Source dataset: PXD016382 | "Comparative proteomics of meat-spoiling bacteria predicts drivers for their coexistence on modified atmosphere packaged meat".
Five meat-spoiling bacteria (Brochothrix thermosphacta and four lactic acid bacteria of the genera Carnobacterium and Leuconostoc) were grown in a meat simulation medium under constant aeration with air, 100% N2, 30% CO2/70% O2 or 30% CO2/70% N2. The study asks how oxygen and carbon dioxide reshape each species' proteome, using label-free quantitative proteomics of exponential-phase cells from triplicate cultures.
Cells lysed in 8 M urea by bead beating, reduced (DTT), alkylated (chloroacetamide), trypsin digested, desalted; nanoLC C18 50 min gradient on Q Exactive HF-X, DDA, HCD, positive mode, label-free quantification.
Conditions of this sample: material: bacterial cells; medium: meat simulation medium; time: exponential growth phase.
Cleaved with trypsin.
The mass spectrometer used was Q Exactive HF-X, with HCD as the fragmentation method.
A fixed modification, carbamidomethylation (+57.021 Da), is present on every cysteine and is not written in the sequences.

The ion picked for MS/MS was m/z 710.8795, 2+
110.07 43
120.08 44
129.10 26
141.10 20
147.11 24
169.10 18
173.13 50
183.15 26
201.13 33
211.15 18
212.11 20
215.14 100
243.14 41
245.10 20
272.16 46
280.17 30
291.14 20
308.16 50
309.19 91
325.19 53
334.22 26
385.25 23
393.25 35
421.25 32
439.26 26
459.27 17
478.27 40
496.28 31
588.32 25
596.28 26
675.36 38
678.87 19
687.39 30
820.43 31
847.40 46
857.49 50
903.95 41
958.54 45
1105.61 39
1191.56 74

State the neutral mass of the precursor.
The expression (m/z − 1.00728) × 2 evaluates to 1419.744 Da.

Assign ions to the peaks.
- 459.27: y5
- 588.32: y6 +E
- 687.39: y7 +V
- 857.49: y9 +GI
- 958.54: y10 +T
- 1105.61: y11 +F
- 675.36: y13 2+ +PM[+15.9949]
- 169.10: b2 +AP
- 141.10: a2
- 678.87: parent-CH4SO 2+
- 272.16: internal TGI
- 120.08: imm(F)

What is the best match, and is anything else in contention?
APM[+15.9949]FTGIVEGVGAR (0.99)

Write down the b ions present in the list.
b2.

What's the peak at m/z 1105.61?
Peak m/z 1105.61 -> y11: the last 11 residues (FTGIVEGVGAR), charge 1+.

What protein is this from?
tRNA uridine 5-carboxymethylaminomethyl modification enzyme MnmG (mnmG, A0AAW8RDJ3, Carnobacterium divergens), residues 265 to 278 (shared; other genes: 1).